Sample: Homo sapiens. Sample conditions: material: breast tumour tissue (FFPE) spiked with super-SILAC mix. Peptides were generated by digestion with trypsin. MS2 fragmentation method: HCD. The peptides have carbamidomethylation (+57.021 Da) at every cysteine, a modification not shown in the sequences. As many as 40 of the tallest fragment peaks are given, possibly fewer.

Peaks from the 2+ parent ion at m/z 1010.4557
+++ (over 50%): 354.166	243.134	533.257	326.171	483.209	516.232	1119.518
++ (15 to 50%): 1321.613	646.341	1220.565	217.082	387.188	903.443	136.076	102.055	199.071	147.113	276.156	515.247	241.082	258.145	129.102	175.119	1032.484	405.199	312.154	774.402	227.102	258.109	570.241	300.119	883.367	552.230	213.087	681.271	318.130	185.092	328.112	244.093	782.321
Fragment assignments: 102.06 [immonium E], 129.10 [y1-H2O], 147.11 [y1], 199.07 [int. ES-H2O], 213.09 [a2], 217.08 [int. ES], 241.08 [b2], 243.13 [int. EI], 258.11 [int. EQ], 258.15 [y2-H2O], 276.16 [y2], 300.12 [int. SET-H2O], 318.13 [int. SET], 326.17 [a3], 354.17 [b3], 387.19 [y3-H2O], 405.20 [y3], 483.21 [b4], 515.25 [y4-H2O], 516.23 [y4-NH3], 533.26 [y4], 552.23 [b5-H2O], 570.24 [b5], 646.34 [y5], 681.27 [b6-H2O], 774.40 [y6], 782.32 [b7-H2O], 883.37 [b8-H2O], 903.44 [y7], 1032.48 [y8], 1119.52 [y9], 1220.57 [y10], 1321.61 [y11]
Top candidate: [-17.0265]-QEIESETTSEEQIQEEK
Conf.: 99%
Modified residues: cyclisation to pyroglutamate on the N-terminus
Precursor mass error: +8.1 ppm
Explained intensity: 88%
Backbone bonds with an ion: 15 of 16
Taxon: Homo sapiens
Neutral mass: 2018.897 Da
Residues whose order the peaks leave open: Q1-E2